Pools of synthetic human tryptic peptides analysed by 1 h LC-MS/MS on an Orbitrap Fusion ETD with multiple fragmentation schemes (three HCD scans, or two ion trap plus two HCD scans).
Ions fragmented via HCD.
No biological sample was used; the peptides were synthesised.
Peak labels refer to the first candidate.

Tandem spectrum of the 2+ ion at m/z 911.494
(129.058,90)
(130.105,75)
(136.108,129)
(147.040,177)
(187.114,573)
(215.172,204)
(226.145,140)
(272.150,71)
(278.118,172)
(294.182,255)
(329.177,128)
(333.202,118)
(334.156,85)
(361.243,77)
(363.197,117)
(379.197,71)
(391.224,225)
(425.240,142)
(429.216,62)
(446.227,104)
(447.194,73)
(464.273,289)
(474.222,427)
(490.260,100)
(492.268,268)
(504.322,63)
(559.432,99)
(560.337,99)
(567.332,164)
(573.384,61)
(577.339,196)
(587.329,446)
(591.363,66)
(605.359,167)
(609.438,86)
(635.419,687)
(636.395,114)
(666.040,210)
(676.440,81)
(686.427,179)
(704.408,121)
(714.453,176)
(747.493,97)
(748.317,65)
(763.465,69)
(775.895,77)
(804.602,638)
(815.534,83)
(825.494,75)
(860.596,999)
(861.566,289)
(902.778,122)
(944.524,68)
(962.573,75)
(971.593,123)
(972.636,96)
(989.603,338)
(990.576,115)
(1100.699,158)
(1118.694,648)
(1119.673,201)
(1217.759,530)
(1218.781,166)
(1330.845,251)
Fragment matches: 294.182 -> y_2, 763.465 -> y_6, 329.177 -> b_4, 704.408 -> b_7, 587.329 -> b_6-H2O
Putative peptide: TLGGYLVEEPKPLMFK
Confidence in the match: probable, 90%
Alternative assignments: none found
Elemental formula: C86H136N18O23S
Order not fixed by the main ion series: T1-G4, Y5-V7, E8-P10, K11-M14, F15-K16